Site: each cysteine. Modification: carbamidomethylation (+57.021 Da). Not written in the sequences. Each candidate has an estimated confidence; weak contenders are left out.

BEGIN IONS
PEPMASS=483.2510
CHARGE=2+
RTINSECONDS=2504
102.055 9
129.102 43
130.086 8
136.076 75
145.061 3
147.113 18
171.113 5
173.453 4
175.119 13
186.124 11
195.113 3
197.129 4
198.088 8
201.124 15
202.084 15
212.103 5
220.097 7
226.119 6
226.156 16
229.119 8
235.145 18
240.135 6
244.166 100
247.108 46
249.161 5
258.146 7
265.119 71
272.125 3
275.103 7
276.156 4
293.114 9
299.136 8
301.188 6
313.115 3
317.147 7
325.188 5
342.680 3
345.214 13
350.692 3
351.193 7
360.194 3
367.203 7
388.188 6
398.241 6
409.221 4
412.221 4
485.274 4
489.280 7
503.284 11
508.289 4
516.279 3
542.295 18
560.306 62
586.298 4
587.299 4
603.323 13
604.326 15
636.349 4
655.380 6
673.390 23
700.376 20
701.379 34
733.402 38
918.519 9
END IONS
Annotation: 147.113 -> y(1) +K, 244.166 -> y(2) +P, 345.214 -> y(3) +T, 503.284 -> y(5) +SA, 560.306 -> y(6) +G, 673.390 -> y(7) +L, 293.114 -> b(2) +EY, 129.102 -> y(1)-H2O, 130.086 -> y(1)-NH3, 226.156 -> y(2)-H2O, 398.241 -> y(4)-H2O, 485.274 -> y(5)-H2O, 542.295 -> y(6)-H2O, 655.380 -> y(7)-H2O, 275.103 -> b(2)-H2O, 388.188 -> b(3)-H2O, 102.055 -> a(1), 265.119 -> a(2), 145.061 -> internal GS, 171.113 -> internal LG, 240.135 -> internal LGS-H2O, 258.146 -> internal LGS, 317.147 -> internal GSAT, 136.076 -> Imm-Y
Possible peptides:
#1 EYLGSATPK | 0.99
Modifications: none
Formula: C43H68N10O15
Monoisotopic mass: 964.4866 Da
Bonds covered: 6 of 8
Observed mass: 964.487 Da
Residues the ladder does not order: E1-Y2, S5-A6

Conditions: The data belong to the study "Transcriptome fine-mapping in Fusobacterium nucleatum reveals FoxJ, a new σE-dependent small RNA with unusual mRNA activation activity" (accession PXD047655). This sample is of Fusobacterium nucleatum subsp. nucleatum ATCC 23726 origin. Sample conditions: strain: ATCC 23726; material: cells; genome: NZ_CP028109.1. The enzyme used for digestion was trypsin. Acquisition: HCD on Orbitrap Fusion.